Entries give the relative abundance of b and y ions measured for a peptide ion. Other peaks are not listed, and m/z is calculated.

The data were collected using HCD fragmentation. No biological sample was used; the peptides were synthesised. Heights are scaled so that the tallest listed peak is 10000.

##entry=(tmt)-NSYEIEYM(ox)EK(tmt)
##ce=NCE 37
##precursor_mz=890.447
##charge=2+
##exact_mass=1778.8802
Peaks
344.213:4399 <b1+>
376.276:4399 <y1+>
431.245:3999 <b2+>
505.318:2600 <y2+>
594.308:2700 <b3+>
652.354:200 <y3+>
723.351:10000 <b4+>
815.417:2400 <y4+>
836.435:4099 <b5+>
944.460:200 <y5+>
965.478:6802 <b6+>
1128.541:2100 <b7+>
1186.586:200 <y7+>

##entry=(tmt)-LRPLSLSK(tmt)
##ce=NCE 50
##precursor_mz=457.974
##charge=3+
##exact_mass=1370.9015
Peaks
250.181:1842 <b2++>
298.708:526 <b3++>
343.254:10000 <b1+>
355.250:526 <b4++>
376.276:4736 <y1+>
398.766:789 <b5++>
463.308:8687 <y2+>
499.355:1053 <b2+>
576.392:1578 <y3+>
596.408:526 <b3+>
663.424:2368 <y4+>
709.492:526 <b4+>
776.508:526 <y5+>
796.524:526 <b5+>
873.561:526 <y6+>

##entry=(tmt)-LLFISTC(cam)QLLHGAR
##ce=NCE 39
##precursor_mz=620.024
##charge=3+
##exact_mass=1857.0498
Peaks
175.119:2200 <y1+>
220.622:1500 <y4++>
246.156:500 <y2+>
277.164:600 <y5++>
303.178:3000 <y3+>
343.254:2500 <b1+>
440.236:4900 <y4+>
456.338:5698 <b2+>
553.320:3999 <y5+>
603.407:10000 <b3+>
666.405:4199 <y6+>
716.491:4299 <b4+>
794.463:3601 <y7+>
803.523:1899 <b5+>
904.570:1300 <b6+>
954.494:1700 <y8+>
1055.542:600 <y9+>
1142.573:900 <y10+>

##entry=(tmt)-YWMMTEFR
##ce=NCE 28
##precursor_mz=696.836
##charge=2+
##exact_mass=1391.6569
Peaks
175.119:3701 <y1+>
322.187:10000 <y2+>
393.234:3799 <b1+>
451.230:300 <y3+>
552.278:400 <y4+>
579.313:2400 <b2+>
683.318:900 <y5+>
710.353:3999 <b3+>
814.359:1700 <y6+>
841.394:2900 <b4+>
942.442:2300 <b5+>
1000.438:3999 <y7+>
1071.484:5400 <b6+>
1218.552:1100 <b7+>

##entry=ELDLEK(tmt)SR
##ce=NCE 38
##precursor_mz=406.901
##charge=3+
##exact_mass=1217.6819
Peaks
175.119:7100 <y1+>
262.151:1700 <y2+>
310.208:3899 <y3++>
374.729:9399 <y4++>
431.271:8101 <y5++>
488.785:10000 <y6++>
545.327:1300 <y7++>

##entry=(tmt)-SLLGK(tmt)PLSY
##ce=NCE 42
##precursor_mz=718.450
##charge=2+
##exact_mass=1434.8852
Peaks
182.081:500 <y1+>
269.113:1000 <y2+>
317.202:8198 <b1+>
430.286:10000 <b2+>
479.250:2100 <y4+>
479.328:7002 <b5++>
527.855:800 <b6++>
543.370:6401 <b3+>
584.397:2100 <b7++>
600.392:5698 <b4+>
627.913:1000 <b8++>
836.508:1600 <y5+>
893.529:3201 <y6+>
957.650:500 <b5+>
1006.613:1899 <y7+>
1119.698:1000 <y8+>